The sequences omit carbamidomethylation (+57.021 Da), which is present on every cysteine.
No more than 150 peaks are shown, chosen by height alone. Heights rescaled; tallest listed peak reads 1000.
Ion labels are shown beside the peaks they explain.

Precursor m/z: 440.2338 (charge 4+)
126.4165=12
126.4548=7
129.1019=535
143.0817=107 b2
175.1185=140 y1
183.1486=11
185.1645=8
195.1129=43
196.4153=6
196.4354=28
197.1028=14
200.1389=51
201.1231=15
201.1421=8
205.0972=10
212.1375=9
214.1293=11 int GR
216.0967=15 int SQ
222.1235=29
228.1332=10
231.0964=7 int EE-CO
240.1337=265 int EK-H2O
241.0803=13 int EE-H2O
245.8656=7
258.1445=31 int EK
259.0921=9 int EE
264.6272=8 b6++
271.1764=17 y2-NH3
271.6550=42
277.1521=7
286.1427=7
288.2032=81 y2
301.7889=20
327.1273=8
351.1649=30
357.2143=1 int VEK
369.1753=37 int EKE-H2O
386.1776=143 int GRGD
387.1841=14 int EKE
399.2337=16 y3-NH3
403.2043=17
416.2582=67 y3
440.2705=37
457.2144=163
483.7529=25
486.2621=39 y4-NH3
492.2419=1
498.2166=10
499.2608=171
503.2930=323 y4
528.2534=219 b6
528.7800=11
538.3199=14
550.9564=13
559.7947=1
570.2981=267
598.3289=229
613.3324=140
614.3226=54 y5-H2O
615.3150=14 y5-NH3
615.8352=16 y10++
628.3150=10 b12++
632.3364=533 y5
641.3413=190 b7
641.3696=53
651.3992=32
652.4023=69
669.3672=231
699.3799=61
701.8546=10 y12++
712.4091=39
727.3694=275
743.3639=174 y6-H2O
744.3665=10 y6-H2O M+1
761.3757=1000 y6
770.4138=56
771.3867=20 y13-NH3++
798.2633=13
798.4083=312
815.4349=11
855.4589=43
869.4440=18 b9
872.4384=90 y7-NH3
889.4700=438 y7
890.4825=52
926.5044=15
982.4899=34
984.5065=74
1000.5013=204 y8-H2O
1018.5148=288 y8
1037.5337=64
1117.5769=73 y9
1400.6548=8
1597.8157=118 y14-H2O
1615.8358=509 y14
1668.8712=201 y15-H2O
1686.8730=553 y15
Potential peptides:
* AAGRGDLVEKEESQIR, 99%
Formula: C72H124N24O27; Calculated mass: 1756.9068 Da; Precursor mass error: -0.4 ppm; Matched intensity: 64%; Backbone bonds with an ion: 13 of 15; Source protein: Altered inheritance of mitochondria protein 41 (AIM41, A0A8S9A0Y3); Taxon: Sordaria macrospora; Measured neutral mass: 1756.906 Da; Residues whose order the peaks leave open: G3-R4, G5-D6

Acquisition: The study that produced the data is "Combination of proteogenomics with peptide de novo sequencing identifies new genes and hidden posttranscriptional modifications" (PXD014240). Organism of origin: Sordaria macrospora. Sample conditions: strain: R19027 (wild type); genotype: wild type; genome: PRJNA391581; material: mycelium; time: 7 days; medium: BMM liquid medium; method: trypsin digestion, pH 8. Peptides were generated by digestion with trypsin.